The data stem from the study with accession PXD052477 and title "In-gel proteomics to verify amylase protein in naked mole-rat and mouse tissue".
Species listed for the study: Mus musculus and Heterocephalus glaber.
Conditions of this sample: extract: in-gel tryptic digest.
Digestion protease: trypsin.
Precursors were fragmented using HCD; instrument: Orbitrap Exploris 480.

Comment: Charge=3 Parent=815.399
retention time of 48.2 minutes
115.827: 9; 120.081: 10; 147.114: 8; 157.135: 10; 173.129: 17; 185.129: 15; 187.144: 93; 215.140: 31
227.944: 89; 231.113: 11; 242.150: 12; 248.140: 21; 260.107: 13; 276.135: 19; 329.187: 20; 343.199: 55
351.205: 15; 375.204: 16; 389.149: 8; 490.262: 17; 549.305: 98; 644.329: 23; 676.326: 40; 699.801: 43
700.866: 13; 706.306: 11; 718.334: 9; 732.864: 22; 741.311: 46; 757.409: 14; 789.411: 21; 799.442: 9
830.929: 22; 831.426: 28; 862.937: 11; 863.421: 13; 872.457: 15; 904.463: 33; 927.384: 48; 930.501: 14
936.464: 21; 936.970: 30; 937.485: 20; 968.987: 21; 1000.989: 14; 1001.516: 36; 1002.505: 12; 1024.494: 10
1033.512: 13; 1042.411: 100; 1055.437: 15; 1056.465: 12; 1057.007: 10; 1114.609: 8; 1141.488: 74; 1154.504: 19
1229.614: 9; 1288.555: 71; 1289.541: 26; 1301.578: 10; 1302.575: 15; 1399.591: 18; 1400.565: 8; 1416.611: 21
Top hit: LAMQEFM[+15.9949]ILPVGAESFRDAM[+15.9949]R (prob. 90%)
Mods: oxidation on M7 and oxidation on M20; Formula: C106H170N28O32S3; Calculated monoisotopic mass: 2443.1698 Da; Intensity explained: 21%
Peak annotations:
imm F 120.081
a2 157.135
b2 185.129
y12-CH4SO^2 644.329
y12^2 676.326
y13-CH4SO^2 700.866
y13^2 732.864
y14-CH4SO^2 757.409
y14^2 789.411
y15-CH4SO^2 830.929
y15-CH4SO^2 M+1 831.426
y15^2 862.937
y16-CH4SO^2 904.463
y16^2 936.464
y16^2 M+1 936.970
b17^2 968.987
y17^2 1000.989